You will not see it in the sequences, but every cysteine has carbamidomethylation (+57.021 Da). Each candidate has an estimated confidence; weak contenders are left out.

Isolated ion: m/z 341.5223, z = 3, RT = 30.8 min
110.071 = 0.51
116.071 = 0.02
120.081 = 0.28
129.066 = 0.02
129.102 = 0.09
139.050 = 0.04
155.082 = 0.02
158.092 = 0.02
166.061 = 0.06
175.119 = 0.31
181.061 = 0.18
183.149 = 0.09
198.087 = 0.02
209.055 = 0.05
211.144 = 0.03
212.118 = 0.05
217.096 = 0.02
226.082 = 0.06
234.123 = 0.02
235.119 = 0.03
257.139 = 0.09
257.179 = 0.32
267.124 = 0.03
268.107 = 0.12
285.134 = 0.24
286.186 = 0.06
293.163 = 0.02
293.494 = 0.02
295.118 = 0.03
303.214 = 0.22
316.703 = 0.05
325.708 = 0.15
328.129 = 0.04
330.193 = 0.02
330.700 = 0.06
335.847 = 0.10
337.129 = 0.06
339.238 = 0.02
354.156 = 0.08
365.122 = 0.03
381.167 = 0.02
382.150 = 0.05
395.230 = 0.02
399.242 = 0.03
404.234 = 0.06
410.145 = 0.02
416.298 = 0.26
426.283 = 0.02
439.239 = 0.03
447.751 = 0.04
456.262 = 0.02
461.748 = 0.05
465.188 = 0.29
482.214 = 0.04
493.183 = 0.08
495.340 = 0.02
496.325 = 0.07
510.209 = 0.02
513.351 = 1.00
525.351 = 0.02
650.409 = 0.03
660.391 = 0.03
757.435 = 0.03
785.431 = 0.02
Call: (-17.03)-QNFHPLKR 99%
Modified residues: cyclisation to pyroglutamate on the N-terminus
Error: -0.7 ppm
Matched intensity: 71%
Bonds covered: 7 of 7
Organism: Homo sapiens
Measured neutral mass: 1021.545 Da
Peak annotations:
- 175.119: y1
- 303.214: y2
- 416.298: y3
- 513.351: y4
- 257.179: y4^2
- 650.409: y5
- 325.708: y5^2
- 399.242: y6^2
- 456.262: y7^2
- 226.082: b2
- 510.209: b4
- 158.092: y1-NH3
- 286.186: y2-NH3
- 495.340: y4-H2O
- 496.325: y4-NH3
- 447.751: y7-NH3^2
- 209.055: b2-NH3
- 493.183: b4-NH3
- 198.087: a2
- 482.214: a4
- 335.847: precursor-NH3^3
- 183.149: int. PL-CO
- 211.144: int. PL
- 235.119: int. HP
- 257.139: int. FH-CO
- 285.134: int. FH
- 339.238: int. PLK
- 110.071: imm H
- 120.081: imm F

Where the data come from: Sample organism: Homo sapiens. Enzyme used for proteolysis: trypsin. Fragmentation technique: HCD.